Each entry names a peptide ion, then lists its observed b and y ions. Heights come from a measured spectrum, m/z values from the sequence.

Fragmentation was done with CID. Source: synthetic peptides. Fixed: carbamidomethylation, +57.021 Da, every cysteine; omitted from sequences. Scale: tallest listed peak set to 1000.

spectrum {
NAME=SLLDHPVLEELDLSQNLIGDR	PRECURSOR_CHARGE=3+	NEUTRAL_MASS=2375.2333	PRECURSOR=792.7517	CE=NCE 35
mass intensity Annotation
290.1459 40 y2
314.2074 20 b3
332.1767 10 b6^2+
347.1674 370 y3
408.2221 30 y7^2+
429.2344 30 b4
438.2529 20 b8^2+
451.7382 20 y8^2+
460.2514 270 y4
502.7742 30 b9^2+
508.2802 50 y9^2+
565.7936 50 y10^2+
566.2933 40 b5
567.2955 70 b10^2+
573.3355 110 y5
622.3357 70 y11^2+
623.8375 40 b11^2+
663.3461 70 b6
681.3510 250 b12^2+
686.8570 90 y12^2+
687.3784 220 y6
737.8930 420 b13^2+
751.3783 40 y13^2+
762.4145 30 b7
781.4091 360 b14^2+
807.9203 20 y14^2+
815.4370 130 y7
845.4384 120 b15^2+
857.4545 40 y15^2+
875.4985 100 b8
902.4690 350 y8
959.0018 610 b17^2+
974.5104 90 y17^2+
1004.5411 60 b9
1015.5531 1000 y9
1032.0238 60 y18^2+
1044.0546 90 b19^2+
1088.5659 50 y19^2+
1101.5681 280 b20^2+
1130.5801 100 y10
1133.5837 60 b10
1243.6641 20 y11
1246.6677 30 b11
1361.6947 40 b12
1474.7788 10 b13
}

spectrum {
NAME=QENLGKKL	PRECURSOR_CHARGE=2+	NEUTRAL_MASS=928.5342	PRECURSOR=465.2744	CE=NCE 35
mass intensity Annotation
260.1969 200 y2
399.7271 1000 b7^2+
445.3133 200 y4
672.4403 200 y6
}

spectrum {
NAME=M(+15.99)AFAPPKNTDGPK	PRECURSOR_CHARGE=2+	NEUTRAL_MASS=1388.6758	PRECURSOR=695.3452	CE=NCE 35
mass intensity Annotation
219.0798 90 b2
301.1870 250 y3
316.1559 10 y6^2+
366.1482 310 b3
416.2140 20 y4
428.7298 30 y8^2+
437.1853 120 b4
477.2562 130 y9^2+
487.7419 10 b9^2+
512.7747 70 y10^2+
517.2617 20 y5
534.2381 20 b5
573.7661 30 b11^2+
586.3090 90 y11^2+
621.8275 70 y12^2+
631.3046 150 y6
759.3995 10 y7
856.4523 80 y8
953.5051 1000 y9
1024.5422 230 y10
1089.5034 250 b10
1146.5248 20 b11
1171.6106 40 y11
1242.6477 20 y12
1243.5776 10 b12
}

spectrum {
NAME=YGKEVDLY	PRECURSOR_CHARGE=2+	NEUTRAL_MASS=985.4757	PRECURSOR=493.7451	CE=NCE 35
mass intensity Annotation
182.0812 460 y1
221.0921 20 b2
295.1652 130 y2
346.6661 20 b6^2+
349.1870 20 b3
403.2082 180 b7^2+
410.1922 60 y3
412.2134 50 y7^2+
478.2296 60 b4
577.2980 170 b5
692.3250 200 b6
766.3981 40 y6
805.4091 1000 b7
823.4196 60 y7
}